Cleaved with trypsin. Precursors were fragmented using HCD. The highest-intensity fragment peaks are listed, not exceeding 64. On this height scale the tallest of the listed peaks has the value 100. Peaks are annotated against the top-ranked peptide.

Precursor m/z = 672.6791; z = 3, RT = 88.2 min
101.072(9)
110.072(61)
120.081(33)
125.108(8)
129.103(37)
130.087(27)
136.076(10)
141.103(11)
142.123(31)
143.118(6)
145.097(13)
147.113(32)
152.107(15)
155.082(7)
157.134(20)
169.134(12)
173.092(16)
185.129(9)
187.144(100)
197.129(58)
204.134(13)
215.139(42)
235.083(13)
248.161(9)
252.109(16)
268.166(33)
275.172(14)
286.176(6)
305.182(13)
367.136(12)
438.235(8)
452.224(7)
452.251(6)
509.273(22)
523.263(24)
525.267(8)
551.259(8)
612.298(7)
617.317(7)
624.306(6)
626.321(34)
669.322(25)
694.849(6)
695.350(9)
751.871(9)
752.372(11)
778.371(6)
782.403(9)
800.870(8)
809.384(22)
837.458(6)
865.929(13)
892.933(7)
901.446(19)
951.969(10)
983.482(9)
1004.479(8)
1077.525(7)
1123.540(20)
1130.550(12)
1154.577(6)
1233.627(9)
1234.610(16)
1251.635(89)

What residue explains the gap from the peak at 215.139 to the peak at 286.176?
The peaks are 71.037 apart, matching alanine (A) with residue mass 71.037.

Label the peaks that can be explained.
y1 +K 147.113, y2 +T 248.161, y3 +G 305.182, y4 +F 452.251, y5 +G 509.273, y10 1154.577, y11 +P 1251.635, y11++ 626.321, y12++ +H 694.849, y13++ +N 751.871, y14++ +D 809.384, y15++ +I 865.929, y16++ +A 901.446, y17++ +T 951.969, b2 +LT 215.139, b3 +A 286.176, y1-H2O 129.103, y1-NH3 130.087, y11-H2O 1233.627, y11-NH3 1234.610, y11-H2O++ 617.317, y14-NH3++ 800.870, y16-NH3++ 892.933, b2-H2O 197.129, b3-H2O 268.166, a2 187.144, int TA-CO 145.097, int TA-H2O 155.082, int AI-CO 157.134, int TA 173.092, int AI 185.129, int NH 252.109, int DNH 367.136, imm. H 110.072, imm. F 120.081, y12++ M+1 695.350, y13++ M+1 752.372

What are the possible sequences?
LTAIDNHPMNRMLGFGTK (almost certain)

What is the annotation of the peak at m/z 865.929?
The annotation at m/z 865.929 is y15++, which stands for the last 15 residues (IDNHPMNRMLGFGTK), charge 2+.